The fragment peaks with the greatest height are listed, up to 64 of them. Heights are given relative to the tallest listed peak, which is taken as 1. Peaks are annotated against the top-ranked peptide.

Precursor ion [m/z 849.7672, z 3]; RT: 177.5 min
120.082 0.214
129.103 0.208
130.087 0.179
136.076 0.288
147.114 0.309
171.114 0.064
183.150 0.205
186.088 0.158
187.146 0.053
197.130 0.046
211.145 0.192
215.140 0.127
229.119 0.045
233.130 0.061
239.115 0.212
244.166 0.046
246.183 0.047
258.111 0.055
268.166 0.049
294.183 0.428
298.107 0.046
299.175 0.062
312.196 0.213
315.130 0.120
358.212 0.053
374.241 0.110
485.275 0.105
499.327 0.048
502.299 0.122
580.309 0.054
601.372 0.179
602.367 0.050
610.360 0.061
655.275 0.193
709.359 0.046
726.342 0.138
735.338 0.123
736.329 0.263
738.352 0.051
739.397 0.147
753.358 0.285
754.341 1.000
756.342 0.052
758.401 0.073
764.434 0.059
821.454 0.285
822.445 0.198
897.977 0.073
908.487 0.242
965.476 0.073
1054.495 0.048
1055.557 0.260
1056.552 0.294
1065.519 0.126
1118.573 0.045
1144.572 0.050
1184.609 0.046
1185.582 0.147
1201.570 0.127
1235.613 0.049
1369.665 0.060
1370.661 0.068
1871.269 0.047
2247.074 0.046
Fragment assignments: 147.114 [y1 +K] | 246.183 [y2 +V] | 374.241 [y3 +Q] | 502.299 [y4 +Q] | 601.372 [y5 +V] | 764.434 [y6 +Y] | 821.454 [y7 +G] | 908.487 [y8 +S] | 1055.557 [y9 +F] | 1184.609 [y10 +E] | 1369.665 [y12 +GQ] | 239.115 [b2 +TH] | 655.275 [b6] | 754.341 [b7 +V] | 1065.519 [b10 +PLT] | 129.103 [y1-H2O] | 130.087 [y1-NH3] | 485.275 [y4-NH3] | 736.329 [b7-H2O] | 738.352 [b14-NH3^2] | 726.342 [a7] | 171.114 [internal AV] | 183.150 [internal PL-CO] | 186.088 [internal GQ] | 187.146 [internal LT-CO] | 197.130 [internal VP] | 211.145 [internal PL] | 215.140 [internal LT] | 258.111 [internal QE] | 268.166 [internal AVP] | 294.183 [internal PLT-H2O] | 299.175 [internal LGQ] | 312.196 [internal PLT] | 315.130 [internal GQE] | 610.360 [internal PLTLGQ] | 120.082 [imm. F] | 136.076 [imm. Y] | 1056.552 [y9 13C] | 1370.661 [y12 13C]
Match: THTQ(+0.98)DAVPLTLGQEFSGYVQQVK
Certainty: confident
Elemental formula: C113H175N29O38; Calculated monoisotopic mass: 2546.2653 Da; Mass error: +5.7 ppm; Cleavages seen: 15 of 22; From protein: Fumarate hydratase, mitochondrial (FH, P07954); Organism: Homo sapiens; Precursor neutral mass: 2546.280 Da; Order not fixed by the main ion series: T1-H2, T3-A6, P8-T10, G12-Q13

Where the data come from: The sample analysed here came from Homo sapiens. The sample: method: Q Exactive, LC-MS/MS. Digest: trypsin. The data were collected using HCD fragmentation.